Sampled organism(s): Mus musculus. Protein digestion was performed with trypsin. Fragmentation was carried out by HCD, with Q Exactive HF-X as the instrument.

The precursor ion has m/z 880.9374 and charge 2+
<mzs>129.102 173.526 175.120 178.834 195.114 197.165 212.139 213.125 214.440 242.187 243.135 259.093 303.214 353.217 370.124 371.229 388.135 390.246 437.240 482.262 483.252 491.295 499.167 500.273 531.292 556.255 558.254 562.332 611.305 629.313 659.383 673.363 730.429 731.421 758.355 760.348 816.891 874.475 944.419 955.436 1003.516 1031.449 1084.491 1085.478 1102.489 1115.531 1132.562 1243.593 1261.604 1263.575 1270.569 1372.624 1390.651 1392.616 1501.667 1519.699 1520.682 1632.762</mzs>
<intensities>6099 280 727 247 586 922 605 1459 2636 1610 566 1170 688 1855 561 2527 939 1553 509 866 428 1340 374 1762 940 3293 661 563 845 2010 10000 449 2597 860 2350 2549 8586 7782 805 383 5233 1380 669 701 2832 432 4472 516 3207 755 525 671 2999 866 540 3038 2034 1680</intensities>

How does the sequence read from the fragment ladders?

For the precursor at m/z 880.9374 in charge state 2+, the neutral mass is 1759.860 Da.

y fragments, read from the C-terminus, starting with one water and one proton (19.018):
y2 303.214: +284.196 = a gap consistent with K + R
y3 390.246: +87.032 = S
y4 491.295: +101.049 = T
y5 562.332: +71.037 = A
y6 659.383: +97.051 = P
y7 730.429: +71.046 = A
y9 874.475: +144.046 = a gap consistent with G + S
y10 1003.516: +129.041 = E
y11 1132.562: +129.046 = E
y12 1261.604: +129.042 = E
y13 1390.651: +129.047 = E
y14 1519.699: +129.048 = E
From the last y ion up to MH+: 241.17 = a gap consistent with K + L/I

With a proton (1.007) as the starting point, the b ladder from the N-terminus reads:
b2 242.187: +241.180 = a gap consistent with K + L/I
b3 371.229: +129.042 = E
b4 500.273: +129.044 = E
b5 629.313: +129.040 = E
b6 758.355: +129.042 = E
b 944.419: +186.064 = a gap consistent with W, or A + D, or E + G
b 1031.449: +87.030 = S
b 1102.489: +71.040 = A
b 1270.569: +168.080 = a gap consistent with A + P

From b 944.419, y 874.475 and the neutral mass: 57.02 = G

That gives (241.180 Da)EEEEEGSAPATS(284.196 Da); these steps do not settle the rest.

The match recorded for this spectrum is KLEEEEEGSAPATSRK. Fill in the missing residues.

Gap 241.180 -> KL (241.179)
Gap 284.196 -> RK (284.196)
Peptide mass: 1759.859 Da (calculated).

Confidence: 0.99
Fragment matches: 129.102: y(1)-H2O; 242.187: b(2); 243.135: internal LE; 259.093: internal EE; 303.214: y(2); 353.217: b(3)-H2O; 370.124: internal EEE-H2O; 371.229: b(3); 388.135: internal EEE; 390.246: y(3); 482.262: b(4)-H2O; 483.252: b(4)-NH3; 491.295: y(4); 500.273: b(4); 562.332: y(5); 611.305: b(5)-H2O; 629.313: b(5); 659.383: y(6); 730.429: y(7); 758.355: b(6); 760.348: y(14)++; 816.891: y(15)++; 874.475: y(9); 944.419: b(8); 1003.516: y(10); 1031.449: b(9); 1084.491: b(10)-H2O; 1085.478: b(10)-NH3; 1102.489: b(10); 1115.531: y(11)-NH3; 1132.562: y(11); 1243.593: y(12)-H2O; 1261.604: y(12); 1270.569: b(12); 1372.624: y(13)-H2O; 1390.651: y(13); 1501.667: y(14)-H2O; 1519.699: y(14); 1632.762: y(15)